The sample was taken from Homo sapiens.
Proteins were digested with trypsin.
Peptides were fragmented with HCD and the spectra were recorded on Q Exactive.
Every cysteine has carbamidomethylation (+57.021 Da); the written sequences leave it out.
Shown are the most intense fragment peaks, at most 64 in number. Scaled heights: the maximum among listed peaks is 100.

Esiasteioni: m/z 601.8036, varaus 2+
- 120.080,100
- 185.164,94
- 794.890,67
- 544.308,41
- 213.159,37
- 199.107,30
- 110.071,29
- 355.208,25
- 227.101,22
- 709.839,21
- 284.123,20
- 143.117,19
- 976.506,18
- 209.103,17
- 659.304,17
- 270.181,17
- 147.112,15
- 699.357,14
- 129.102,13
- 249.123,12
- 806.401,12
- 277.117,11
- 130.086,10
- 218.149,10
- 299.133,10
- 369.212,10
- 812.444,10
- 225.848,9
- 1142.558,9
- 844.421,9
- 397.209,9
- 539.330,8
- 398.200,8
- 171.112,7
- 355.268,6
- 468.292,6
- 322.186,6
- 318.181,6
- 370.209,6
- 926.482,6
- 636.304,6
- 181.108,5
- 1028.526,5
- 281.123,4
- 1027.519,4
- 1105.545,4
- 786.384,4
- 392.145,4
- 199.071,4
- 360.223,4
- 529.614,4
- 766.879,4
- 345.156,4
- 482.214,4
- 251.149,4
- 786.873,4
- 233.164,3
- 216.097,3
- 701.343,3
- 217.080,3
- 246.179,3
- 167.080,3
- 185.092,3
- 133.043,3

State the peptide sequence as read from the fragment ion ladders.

Precursor m/z 601.8036 at 2+ works out to 1201.593 Da neutral mass.

y ladder, read from the C-terminal end, beginning with water plus a proton (19.018):
y1 147.112: +128.094 = K
y2 246.179: +99.067 = V
y3 360.223: +114.044 = N
y5 544.308: +184.085 = tentatively P + S, order unknown
y7 806.401: +262.093 = tentatively D + F, or M + M, order unknown
y9 976.506: +170.105 = tentatively A + V, or G + L/I, order unknown
y10 1105.545: +129.039 = E
MH+ - last y ion: 97.05 = P

b ladder (N-terminus first), start = proton (1.007):
b2 227.101: +226.094 = tentatively E + P, order unknown
b3 284.123: +57.022 = G
b4 397.209: +113.086 = L/I
b6 659.304: +262.095 = tentatively D + F, or M + M, order unknown

These steps get as far as PEGL<gap 262.095><gap 184.085>NVK, leaving the gaps open. L = Leu or Ile.

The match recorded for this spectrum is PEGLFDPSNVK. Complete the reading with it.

The gap of 262.095 is FD, calculated 262.095.
The gap of 184.085 is PS, calculated 184.085.
Peptide mass: 1201.598 Da (calculated).

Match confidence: almost certain
Interpreted peaks:
* 120.080 = imm. F
* 129.102 = y1-H2O
* 130.086 = y1-NH3
* 147.112 = y1
* 199.107 = a2
* 227.101 = b2
* 246.179 = y2
* 281.123 = int(PSN-H2O)
* 284.123 = b3
* 299.133 = int(PSN)
* 318.181 = int(GLF)
* 360.223 = y3
* 369.212 = a4
* 397.209 = b4
* 398.200 = int(PSNV)
* 544.308 = y5
* 659.304 = b6
* 806.401 = y7
* 976.506 = y9
* 1105.545 = y10